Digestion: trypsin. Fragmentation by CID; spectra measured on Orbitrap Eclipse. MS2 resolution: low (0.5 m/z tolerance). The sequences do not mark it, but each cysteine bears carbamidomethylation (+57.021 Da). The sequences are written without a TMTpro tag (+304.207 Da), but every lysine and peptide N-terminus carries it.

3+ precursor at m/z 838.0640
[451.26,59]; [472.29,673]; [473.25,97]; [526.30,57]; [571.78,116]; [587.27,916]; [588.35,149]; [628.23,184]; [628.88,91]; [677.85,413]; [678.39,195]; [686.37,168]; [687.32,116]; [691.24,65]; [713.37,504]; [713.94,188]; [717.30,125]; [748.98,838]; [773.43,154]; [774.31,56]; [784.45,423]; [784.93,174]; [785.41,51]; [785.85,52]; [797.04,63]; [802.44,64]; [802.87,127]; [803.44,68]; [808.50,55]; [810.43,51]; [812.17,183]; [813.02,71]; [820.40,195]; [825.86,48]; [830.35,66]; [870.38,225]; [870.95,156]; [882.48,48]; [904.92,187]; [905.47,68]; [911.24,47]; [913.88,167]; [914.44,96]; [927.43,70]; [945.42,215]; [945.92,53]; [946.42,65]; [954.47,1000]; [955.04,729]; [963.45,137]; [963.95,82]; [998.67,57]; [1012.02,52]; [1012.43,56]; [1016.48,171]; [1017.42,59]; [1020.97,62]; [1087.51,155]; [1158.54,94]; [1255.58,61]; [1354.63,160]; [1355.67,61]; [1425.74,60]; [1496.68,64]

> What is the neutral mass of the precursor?
2511.170 Da, where the mass equals 3 times (m/z − 1.00728).

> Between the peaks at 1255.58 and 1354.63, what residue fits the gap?
A difference of 99.05 is observed; it matches valine (V), residue mass 99.07.

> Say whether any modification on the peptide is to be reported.
No.

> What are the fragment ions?
472.29: y4, 587.27: y5, 686.37: y6, 773.43: y7, 830.35: y8, 945.42: y9, 1016.48: y10, 1087.51: y11, 1158.54: y12, 1255.58: b9, 1354.63: b10, 677.85: b10²⁺, 1425.74: b11, 713.37: b11²⁺, 1496.68: b12, 748.98: b12²⁺, 784.45: b13²⁺, 870.38: b15²⁺, 913.88: b16²⁺, 963.45: b17²⁺, 1020.97: b18²⁺, 927.43: y9-H2O, 904.92: b16-H2O²⁺, 954.47: b17-H2O²⁺, 588.35: y5 13C, 774.31: y7 13C, 1017.42: y10 13C, 1355.67: b10 13C

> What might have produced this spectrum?
DASMAMCALVAAADGSVDPAER
Est. probability: 99%
Competing matches: none in contention

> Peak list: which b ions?
b9, b10, b11, b12, b13, b15, b16, b17 and b18.

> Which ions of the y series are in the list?
y4, y5, y6, y7, y8, y9, y10, y11 and y12.

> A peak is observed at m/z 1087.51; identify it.
The peak at m/z 1087.51 is y11: the last 11 residues (AADGSVDPAER), charge 1+.

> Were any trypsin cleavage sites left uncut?
None present.